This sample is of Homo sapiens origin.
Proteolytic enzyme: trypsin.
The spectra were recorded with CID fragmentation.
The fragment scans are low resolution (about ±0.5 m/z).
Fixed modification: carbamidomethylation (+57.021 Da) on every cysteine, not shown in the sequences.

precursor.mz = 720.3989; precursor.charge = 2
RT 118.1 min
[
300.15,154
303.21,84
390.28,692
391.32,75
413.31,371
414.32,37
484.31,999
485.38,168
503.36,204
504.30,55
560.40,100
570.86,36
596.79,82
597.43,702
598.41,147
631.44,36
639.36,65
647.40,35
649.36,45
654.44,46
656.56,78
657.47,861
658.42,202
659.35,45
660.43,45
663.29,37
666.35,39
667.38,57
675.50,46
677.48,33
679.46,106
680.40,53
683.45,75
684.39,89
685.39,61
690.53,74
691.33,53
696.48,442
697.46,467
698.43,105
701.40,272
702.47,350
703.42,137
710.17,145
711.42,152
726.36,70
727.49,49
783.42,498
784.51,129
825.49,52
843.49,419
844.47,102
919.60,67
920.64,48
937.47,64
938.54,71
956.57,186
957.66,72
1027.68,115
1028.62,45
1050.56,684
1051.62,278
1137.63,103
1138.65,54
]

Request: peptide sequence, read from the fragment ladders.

At charge 2+, a precursor m/z of 720.3989 gives a neutral mass of 1438.783 Da.

Reading the y ions from the C-terminus, with water plus a proton (19.018) as the start:
y2 303.21: +284.19 = a gap, perhaps F + H, or H + M(+15.99), or K/Q + R
y3 390.28: +87.07 = S
y4 503.36: +113.08 = L/I
y5 560.40: +57.04 = G
y6 657.47: +97.07 = P
y ion 843.49: +186.02 = a gap, perhaps W, or A + D, or E + G, or S + V
y ion 956.57: +113.08 = L/I
y ion 1027.68: +71.11 = A
Difference between MH+ and the last y ion: 412.11 = residues left unassigned

Stepping through the b ions from the N-terminus, beginning from a proton (1.007):
b ion 300.15: +299.14 = a gap, perhaps L/I + W
b ion 413.31: +113.16 = L/I
b ion 484.31: +71.00 = A
b ion 597.43: +113.12 = L/I
b ion 726.36: +128.93 = E
b ion 783.42: +57.06 = G
b ion 937.47: +154.05 = a gap, perhaps G + P
b ion 1050.56: +113.09 = L/I
b ion 1137.63: +87.07 = S
The gap from the last b ion to the whole peptide (MH+, less water) is 284.15, which corresponds to a gap, perhaps F + H, or H + M(+15.99), or K/Q + R

Partial sequence: [299.14 Da]LALEGPGLS[284.19 Da]. L = Leu or Ile.

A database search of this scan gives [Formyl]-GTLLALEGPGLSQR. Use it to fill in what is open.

299.14 Da is [Formyl]-GTL, whose residues add up to 299.148.
284.19 Da is QR, whose residues add up to 284.160.
Total: 1438.778 Da calculated, 1438.783 Da from the precursor.

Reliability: fairly high, 90%
Ions assigned: 300.15 (b3+); 303.21 (y2+); 390.28 (y3+); 391.32 (y3+ 13C); 413.31 (b4+); 414.32 (b4+ 13C); 484.31 (b5+); 503.36 (y4+); 504.30 (y4+ 13C); 560.40 (y5+); 570.86 (y11++); 597.43 (b6+); 598.41 (b6+ 13C); 639.36 (y6-H2O+); 657.47 (y6+); 658.42 (y6+ 13C); 697.46 (y7-NH3+); 698.43 (y7-NH3+ 13C); 711.42 (parent-H2O++); 726.36 (b7+); 783.42 (b8+); 784.51 (b8+ 13C); 825.49 (y8-H2O+); 843.49 (y8+); 844.47 (y8+ 13C); 919.60 (b10-H2O+); 920.64 (b10-H2O+ 13C); 937.47 (b10+); 938.54 (y9-H2O+); 956.57 (y9+); 957.66 (y9+ 13C); 1027.68 (y10+); 1028.62 (y10+ 13C); 1050.56 (b11+); 1051.62 (b11+ 13C); 1137.63 (b12+); 1138.65 (b12+ 13C)